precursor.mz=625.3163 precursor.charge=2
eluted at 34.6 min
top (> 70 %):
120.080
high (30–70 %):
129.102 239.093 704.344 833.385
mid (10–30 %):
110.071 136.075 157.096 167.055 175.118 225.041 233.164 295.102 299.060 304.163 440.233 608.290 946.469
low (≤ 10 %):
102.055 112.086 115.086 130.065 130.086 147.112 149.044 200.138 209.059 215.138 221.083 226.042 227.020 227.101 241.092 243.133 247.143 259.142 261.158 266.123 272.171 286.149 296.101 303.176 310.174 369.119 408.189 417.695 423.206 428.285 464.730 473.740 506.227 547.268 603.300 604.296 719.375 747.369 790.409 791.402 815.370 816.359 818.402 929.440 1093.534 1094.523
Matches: {"GVFLETYHQR": "99%"}
Formula: C57H84N16O16 | Monoisotopic mass: 1248.6251 Da | Mass error: -5.7 ppm | Share of listed intensity explained: 66% | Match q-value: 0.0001 | Protein: dTDP-4-dehydrorhamnose 3,5-epimerase (rmlC, A0A0K2GIC6)
What each peak is: 102.06: imm E, 110.07: imm H, 112.09: imm R-NH3, 120.08: imm F, 129.10: a2, 136.08: imm Y, 157.10: b2, 175.12: y1, 215.14: int. LE-CO, 233.16: int. FL-CO, 243.13: int. LE, 247.14: int. VF, 261.16: int. FL, 266.12: int. HQ, 286.15: y2-NH3, 303.18: y2, 304.16: b3, 408.19: y6-H2O^2, 423.21: y3-NH3, 440.23: y3, 464.73: y7-H2O^2, 473.74: y7^2, 547.27: y8^2, 603.30: y4, 704.34: y5, 815.37: y6-H2O, 816.36: y6-NH3, 833.39: y6, 929.44: b8-H2O, 946.47: y7, 1093.53: y8

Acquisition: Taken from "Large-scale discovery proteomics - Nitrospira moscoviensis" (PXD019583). The sample comes from Nitrospira moscoviensis. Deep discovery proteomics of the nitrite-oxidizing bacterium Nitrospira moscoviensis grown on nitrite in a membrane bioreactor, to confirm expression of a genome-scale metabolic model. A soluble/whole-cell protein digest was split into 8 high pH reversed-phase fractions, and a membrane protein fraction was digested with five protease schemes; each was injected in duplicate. The sample: run type: fraction series; strain: M-1; genome: NZ_CP011801.1; material: cells; medium: NOB mineral salts medium with nitrite; setting: membrane bioreactor, steady state; extract: soluble protein fraction, high pH reversed-phase fractionated; fraction: high pH fraction 4. Cleavage enzyme: trypsin. Run on Q Exactive.